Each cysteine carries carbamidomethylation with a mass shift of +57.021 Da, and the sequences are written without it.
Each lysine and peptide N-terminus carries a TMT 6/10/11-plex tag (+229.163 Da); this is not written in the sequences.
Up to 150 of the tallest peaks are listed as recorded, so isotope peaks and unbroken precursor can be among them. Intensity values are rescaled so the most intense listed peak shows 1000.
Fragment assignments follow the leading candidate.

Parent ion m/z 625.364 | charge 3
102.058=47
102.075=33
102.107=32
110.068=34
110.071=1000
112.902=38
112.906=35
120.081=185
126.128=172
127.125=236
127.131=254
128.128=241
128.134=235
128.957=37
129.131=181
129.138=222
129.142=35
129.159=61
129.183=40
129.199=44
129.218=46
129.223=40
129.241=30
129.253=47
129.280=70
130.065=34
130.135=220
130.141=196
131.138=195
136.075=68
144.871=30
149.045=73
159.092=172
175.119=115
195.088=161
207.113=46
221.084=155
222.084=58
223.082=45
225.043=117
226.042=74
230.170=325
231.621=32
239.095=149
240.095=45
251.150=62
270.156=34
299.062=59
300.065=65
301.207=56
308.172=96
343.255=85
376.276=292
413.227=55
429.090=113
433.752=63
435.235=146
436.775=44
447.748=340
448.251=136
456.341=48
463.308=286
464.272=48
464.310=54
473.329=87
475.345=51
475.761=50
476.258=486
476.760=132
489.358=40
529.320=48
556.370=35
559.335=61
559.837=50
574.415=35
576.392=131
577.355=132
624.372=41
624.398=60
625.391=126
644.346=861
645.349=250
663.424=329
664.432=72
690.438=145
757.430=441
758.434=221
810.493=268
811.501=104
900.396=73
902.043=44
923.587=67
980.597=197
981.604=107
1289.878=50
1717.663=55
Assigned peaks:
- y1, 376.276
- y2, 463.308
- y3, 576.392
- y4, 663.424
- y5, 810.493
- y7, 980.597
- y8^2, 559.335
- b1, 301.207
- b3, 529.320
- b4, 644.346
- b5, 757.430
- b6^2, 447.748
- b7^2, 476.258
- internal HG, 195.088
- internal IH, 251.150
- internal IHG, 308.172
- immonium H, 110.071
- immonium F, 120.081
- tag ion, 230.170
- tag reporter, 126.128
- tag reporter, 127.125
- tag reporter, 127.131
- tag reporter, 128.128
- tag reporter, 128.134
- tag reporter, 129.131
- tag reporter, 129.138
- tag reporter, 129.142
- tag reporter, 130.135
- tag reporter, 130.141
- tag reporter, 131.138
- b6^2 iso1, 448.251
- y2 iso1, 464.310
- b7^2 iso1, 476.760
- y8^2 iso1, 559.837
- b4 iso1, 645.349
- y4 iso1, 664.432
- b5 iso1, 758.434
- y5 iso1, 811.501
- y7 iso1, 981.604
Proposed sequence: AVEDIHGLFSLSK, secure, 99%
Mods: only the fixed ones; Intensity explained: 71%; Cleavages seen: 11 of 12; Species: Rattus norvegicus

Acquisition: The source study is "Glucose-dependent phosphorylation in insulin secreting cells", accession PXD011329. The sample originates from Rattus norvegicus. Conditions of this sample: strain: INS-1E; material: cell lysate; medium: Krebs-Ringer bicarbonate HEPES buffer; multiplexed conditions: high glucose 16.7 mM and low glucose 2.5 mM at 5, 30 and 60 min. Digested with trypsin. The data come from LTQ Orbitrap Elite.